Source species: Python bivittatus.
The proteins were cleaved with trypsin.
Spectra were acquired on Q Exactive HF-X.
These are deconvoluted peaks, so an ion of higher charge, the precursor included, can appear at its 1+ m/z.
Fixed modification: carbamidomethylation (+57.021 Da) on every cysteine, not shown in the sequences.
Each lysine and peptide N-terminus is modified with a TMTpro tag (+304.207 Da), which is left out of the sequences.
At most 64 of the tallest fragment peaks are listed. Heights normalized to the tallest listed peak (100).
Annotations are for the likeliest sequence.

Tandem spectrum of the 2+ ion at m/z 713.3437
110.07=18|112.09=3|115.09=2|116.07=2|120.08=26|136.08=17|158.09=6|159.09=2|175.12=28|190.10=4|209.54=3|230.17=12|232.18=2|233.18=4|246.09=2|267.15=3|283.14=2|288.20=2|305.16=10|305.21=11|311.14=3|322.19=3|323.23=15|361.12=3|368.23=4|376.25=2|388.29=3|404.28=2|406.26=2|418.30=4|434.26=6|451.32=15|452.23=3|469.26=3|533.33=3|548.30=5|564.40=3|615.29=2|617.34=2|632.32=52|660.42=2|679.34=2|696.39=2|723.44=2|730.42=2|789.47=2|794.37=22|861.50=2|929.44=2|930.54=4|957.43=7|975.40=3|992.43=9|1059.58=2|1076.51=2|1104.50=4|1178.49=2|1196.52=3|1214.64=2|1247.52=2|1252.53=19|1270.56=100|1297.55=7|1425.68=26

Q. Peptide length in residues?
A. 8 residues in total.

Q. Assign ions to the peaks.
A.
* 175.12 = y1
* 322.19 = y2
* 469.26 = y3
* 632.32 = y4
* 992.43 = y7
* 434.26 = b1
* 548.30 = b2
* 679.34 = b3
* 794.37 = b4
* 957.43 = b5
* 1104.50 = b6
* 158.09 = y1-NH3
* 305.16 = y2-NH3
* 452.23 = y3-NH3
* 615.29 = y4-NH3
* 975.40 = y7-NH3
* 406.26 = a1
* 929.44 = a5
* 1076.51 = a6
* 1425.68 = parent
* 361.12 = internal NMD
* 112.09 = R-NH3 immonium
* 120.08 = F immonium
* 136.08 = Y immonium
* 305.21 = intact tag

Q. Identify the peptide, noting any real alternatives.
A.
- ENMDYFFR	99%